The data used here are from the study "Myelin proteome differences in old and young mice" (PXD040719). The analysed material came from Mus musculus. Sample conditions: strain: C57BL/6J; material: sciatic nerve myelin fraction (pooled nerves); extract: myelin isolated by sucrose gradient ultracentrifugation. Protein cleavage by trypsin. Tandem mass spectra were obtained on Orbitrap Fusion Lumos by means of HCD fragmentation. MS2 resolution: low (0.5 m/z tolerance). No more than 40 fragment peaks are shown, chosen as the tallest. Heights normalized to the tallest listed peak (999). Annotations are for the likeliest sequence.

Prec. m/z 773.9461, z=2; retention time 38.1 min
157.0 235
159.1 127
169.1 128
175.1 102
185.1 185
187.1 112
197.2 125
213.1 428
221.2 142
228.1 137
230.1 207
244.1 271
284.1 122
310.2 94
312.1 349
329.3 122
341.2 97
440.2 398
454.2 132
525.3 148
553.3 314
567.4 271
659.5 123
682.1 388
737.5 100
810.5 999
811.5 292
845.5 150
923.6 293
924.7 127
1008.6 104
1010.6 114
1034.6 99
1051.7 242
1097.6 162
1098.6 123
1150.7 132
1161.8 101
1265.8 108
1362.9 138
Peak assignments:
y7: 810.5
y12++: 682.1
y8: 923.6
y7 isotope: 811.5
y2: 244.1
y5-NH3: 567.4
y9: 1051.7
a2: 157.0
b2: 185.1
y12: 1362.9
y10: 1150.7
y8 isotope: 924.7
y11: 1265.8
b7: 737.5
y9-NH3 or a10: 1034.6
Candidate sequences:
1) AIPDVQLPEVQLPK, firm
PTMs: none
Calculated monoisotopic mass: 1545.8766 Da
Intensity explained: 48%
Bonds covered: 7 of 13
Source protein: Periaxin (Prx, O55103)
Protein's organism: Mus musculus
Specificity: one end was not made by the enzyme